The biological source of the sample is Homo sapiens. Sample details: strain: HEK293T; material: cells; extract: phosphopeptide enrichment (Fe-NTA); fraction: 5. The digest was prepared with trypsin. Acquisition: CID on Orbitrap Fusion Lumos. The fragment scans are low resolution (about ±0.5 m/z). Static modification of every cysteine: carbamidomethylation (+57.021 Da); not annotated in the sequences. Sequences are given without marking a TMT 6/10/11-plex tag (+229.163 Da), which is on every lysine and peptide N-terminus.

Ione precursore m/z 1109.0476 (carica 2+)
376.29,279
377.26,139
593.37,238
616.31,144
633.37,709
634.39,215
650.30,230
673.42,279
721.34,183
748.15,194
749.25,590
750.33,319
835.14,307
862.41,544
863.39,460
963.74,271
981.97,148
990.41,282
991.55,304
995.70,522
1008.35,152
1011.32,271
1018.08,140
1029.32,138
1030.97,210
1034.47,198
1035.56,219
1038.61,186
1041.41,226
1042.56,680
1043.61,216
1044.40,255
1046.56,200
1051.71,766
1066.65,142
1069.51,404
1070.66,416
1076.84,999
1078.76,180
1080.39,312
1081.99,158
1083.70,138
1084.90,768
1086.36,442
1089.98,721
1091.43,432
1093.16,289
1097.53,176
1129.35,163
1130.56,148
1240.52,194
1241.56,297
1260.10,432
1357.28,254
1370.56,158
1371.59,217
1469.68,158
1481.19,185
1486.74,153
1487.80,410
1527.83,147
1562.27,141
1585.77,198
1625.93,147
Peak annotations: 376.29 is y1+, 633.37 is y3+, 748.15 is y4+, 593.37 is b3+, 650.30 is b4+, 749.25 is b5+, 862.41 is b6+, 990.41 is b7+, 616.31 is y3-NH3+, 1129.35 is y8-H3PO4+, 1370.56 is y10-H3PO4+, 1371.59 is b11-H3PO4+, 1486.74 is b12-H3PO4+, 721.34 is a5+, 1469.68 is b11+ or y11-H3PO4+, 634.39 is y3+ M+1, 750.33 is b5+ M+1
ID: FSEGVLQS(+79.97)PSQDQEK [0.95]
PTMs: phosphorylation on S8; Molecular formula: C87[13C]8H152N21[15N]2O35P; Calculated mass: 2216.0768 Da; Precursor error: +1.7 ppm; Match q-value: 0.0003; Source protein: 182 kDa tankyrase-1-binding protein (TNKS1BP1, Q9C0C2); Position in protein: 428-442; Species: Homo sapiens